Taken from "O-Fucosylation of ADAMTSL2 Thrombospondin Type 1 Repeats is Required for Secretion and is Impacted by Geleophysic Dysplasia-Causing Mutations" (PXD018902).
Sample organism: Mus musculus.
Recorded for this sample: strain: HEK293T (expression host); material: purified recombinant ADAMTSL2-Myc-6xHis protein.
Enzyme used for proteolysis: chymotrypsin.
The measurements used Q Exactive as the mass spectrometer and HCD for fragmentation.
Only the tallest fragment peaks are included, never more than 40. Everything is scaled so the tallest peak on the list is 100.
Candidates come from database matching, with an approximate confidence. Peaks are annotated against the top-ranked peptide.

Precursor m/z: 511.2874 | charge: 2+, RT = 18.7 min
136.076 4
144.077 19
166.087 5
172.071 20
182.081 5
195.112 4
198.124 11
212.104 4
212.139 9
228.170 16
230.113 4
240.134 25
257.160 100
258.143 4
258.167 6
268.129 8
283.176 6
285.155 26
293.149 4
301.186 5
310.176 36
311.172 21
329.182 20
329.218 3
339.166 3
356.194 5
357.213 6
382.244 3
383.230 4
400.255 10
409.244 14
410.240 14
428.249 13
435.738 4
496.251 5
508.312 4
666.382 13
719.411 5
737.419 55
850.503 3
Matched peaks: 257.160 a2; 737.419 y7; 310.176 y2; 285.155 b2; 240.134 int GTV-H2O; 329.182 int AGTV; 172.071 b1; 144.077 a1; 228.170 int VK; 409.244 y3; 666.382 y6; 268.129 b2-NH3; 357.213 int GTVV; 496.251 b5-H2O; 182.081 y1; 356.194 b3; 719.411 y7-H2O; 230.113 int AGT; 136.076 Imm-Y; 212.104 int AGT-H2O; 508.312 y4; 293.149 y2-NH3; 258.143 int GTV; 850.503 y8; 339.166 b3-NH3
Peptide candidates:
1) (cam)-NIAGTVVKY (prob. 0.80)
2) other (prob. 0.20)
Observed mass: 1020.560 Da